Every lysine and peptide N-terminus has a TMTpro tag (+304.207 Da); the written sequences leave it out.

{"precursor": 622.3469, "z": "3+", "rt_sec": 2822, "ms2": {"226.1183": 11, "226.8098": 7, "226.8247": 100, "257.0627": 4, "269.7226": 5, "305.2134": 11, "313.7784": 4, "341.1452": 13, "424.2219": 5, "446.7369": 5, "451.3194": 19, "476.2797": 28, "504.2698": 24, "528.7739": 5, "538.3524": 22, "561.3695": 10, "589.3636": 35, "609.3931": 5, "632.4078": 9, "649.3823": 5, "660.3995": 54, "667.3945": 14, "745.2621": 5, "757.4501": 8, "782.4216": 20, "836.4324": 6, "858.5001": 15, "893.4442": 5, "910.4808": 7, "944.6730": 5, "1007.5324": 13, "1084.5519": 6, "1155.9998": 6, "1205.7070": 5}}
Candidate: GNLAPTPQDESK
Probability: 99%
Modifications: only the fixed ones
Monoisotopic mass: 1864.0187 Da
Bond coverage: 10 of 11
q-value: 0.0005
Protein match: Methionyl-tRNA formyltransferase (fmt, Q6MJL7)
Residues the ladder does not order: G1-N2
Labelled peaks: internal PQ 226.1183, intact tag 305.2134, internal PQD 341.1452, internal PTPQ 424.2219, y5-H2O++ 446.7369, y1+ 451.3194, b2+ 476.2797, y6++ 504.2698, y2+ 538.3524, a3+ 561.3695, b3+ 589.3636, a4+ 632.4078, y3-H2O+ 649.3823, b4+ 660.3995, y3+ 667.3945, b5+ 757.4501, y4+ 782.4216, b6+ 858.5001, y5+ 910.4808, y6+ 1007.5324

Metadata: The biological material was derived from Bdellovibrio bacteriovorus HD100. Conditions of this sample: strain: HD100 and K-12 MG1655; material: cell pellet; genotype: wild type; medium: Ca/HEPES buffer. Proteins were subjected to digestion with trypsin. Instrument: Orbitrap Fusion Lumos.